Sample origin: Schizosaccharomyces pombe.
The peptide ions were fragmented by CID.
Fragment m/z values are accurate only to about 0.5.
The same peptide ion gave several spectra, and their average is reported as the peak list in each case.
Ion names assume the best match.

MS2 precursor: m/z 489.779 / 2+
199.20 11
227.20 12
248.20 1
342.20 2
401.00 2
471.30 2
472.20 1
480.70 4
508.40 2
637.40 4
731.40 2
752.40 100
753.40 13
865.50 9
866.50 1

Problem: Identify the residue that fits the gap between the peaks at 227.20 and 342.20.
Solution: Difference 115.00, in line with aspartate (D) (residue mass 115.03).

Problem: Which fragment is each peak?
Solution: {"y2 +TK": 248.20, "y4 +FL": 508.40, "y5 +E": 637.40, "y6 +D": 752.40, "y7 +L": 865.50, "b2 +IL": 227.20, "b3 +D": 342.20, "b4 +E": 471.30, "b6 +FL": 731.40, "a2": 199.20, "p-H2O 2+": 480.70, "y6 iso1": 753.40, "y7 iso1": 866.50}

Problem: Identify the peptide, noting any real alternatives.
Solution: ILDEFLTK
Reliability: 0.99

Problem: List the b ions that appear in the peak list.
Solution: b2, b3, b4 and b6.